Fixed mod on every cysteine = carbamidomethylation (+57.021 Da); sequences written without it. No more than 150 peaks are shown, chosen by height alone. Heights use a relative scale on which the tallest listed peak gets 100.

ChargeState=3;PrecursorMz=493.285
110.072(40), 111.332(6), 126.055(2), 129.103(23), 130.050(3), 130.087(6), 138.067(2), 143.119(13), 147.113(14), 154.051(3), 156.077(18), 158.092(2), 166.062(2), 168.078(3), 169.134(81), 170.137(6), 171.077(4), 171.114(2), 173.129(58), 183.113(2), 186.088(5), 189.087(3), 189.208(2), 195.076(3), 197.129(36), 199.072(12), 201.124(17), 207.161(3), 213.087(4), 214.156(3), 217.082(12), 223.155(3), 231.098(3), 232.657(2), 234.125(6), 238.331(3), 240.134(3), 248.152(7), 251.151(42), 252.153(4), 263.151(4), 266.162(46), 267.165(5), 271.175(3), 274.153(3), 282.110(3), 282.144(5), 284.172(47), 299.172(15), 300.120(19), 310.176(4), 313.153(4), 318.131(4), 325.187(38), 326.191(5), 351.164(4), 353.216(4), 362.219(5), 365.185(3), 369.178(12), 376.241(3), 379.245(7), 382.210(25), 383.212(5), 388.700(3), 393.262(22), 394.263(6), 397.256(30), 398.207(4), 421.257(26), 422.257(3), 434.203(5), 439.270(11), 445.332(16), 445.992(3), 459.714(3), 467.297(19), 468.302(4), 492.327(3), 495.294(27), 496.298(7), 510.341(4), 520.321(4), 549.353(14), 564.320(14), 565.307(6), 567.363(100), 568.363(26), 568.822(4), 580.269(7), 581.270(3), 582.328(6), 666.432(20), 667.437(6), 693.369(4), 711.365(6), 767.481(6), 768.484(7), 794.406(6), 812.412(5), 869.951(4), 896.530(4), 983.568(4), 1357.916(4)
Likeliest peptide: PVQGLSETVGILHK [0.99]
Modifications: none
Protein match: GRAM domain-containing protein 2B (GRAMD2B, Q96HH9)
Species: Homo sapiens
Peaks accounted for:
- y5+, 567.363
- a2+, 169.134
- int(LS-CO), 173.129
- y2+, 284.172
- y2-H2O+, 266.162
- int(LH), 251.151
- immonium H, 110.072
- b3+, 325.187
- b2+, 197.129
- y3+, 397.256
- b5+, 495.294
- y5+ isotope, 568.363
- int(GILH), 421.257
- b4+, 382.210
- y1-H2O+, 129.103
- y6+, 666.432
- int(SET-H2O), 300.120
- a5+, 467.297
- int(LS), 201.124
- int(QGL), 299.172
- b6-H2O+, 564.320
- y1+, 147.113
- int(GL-CO), 143.119
- int(SE-H2O), 199.072
- int(SE), 217.082
- b5+ isotope, 496.298
- y3-H2O+, 379.245
- y6+ isotope, 667.437
- a2+ isotope, 170.137
- y1-NH3+, 130.087
- y7+, 767.481
- b7+, 711.365
- b8-H2O+, 794.406
- b6+, 582.328
- b6-NH3+, 565.307
- y2-H2O+ isotope, 267.165
- int(QG), 186.088
- b4+ isotope, 383.212
- b8+, 812.412
- b3+ isotope, 326.191
- a5+ isotope, 468.302
- y4+, 510.341
- int(SET), 318.131
- y11-NH3++, 568.822
- y9+, 983.568
- y8+, 896.530
- int(ET-H2O), 213.087
- int(LH) isotope, 252.153
- b7-H2O+, 693.369
- int(ET), 231.098
- int(SE-CO), 189.087
- int(LH-CO), 223.155
- b4-NH3+, 365.185
- int(GILH) isotope, 422.257
- int(GL), 171.114
- int(LS-H2O), 183.113
- int(QG-CO), 158.092

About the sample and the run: Material from Homo sapiens was analysed. Dissociation method: HCD.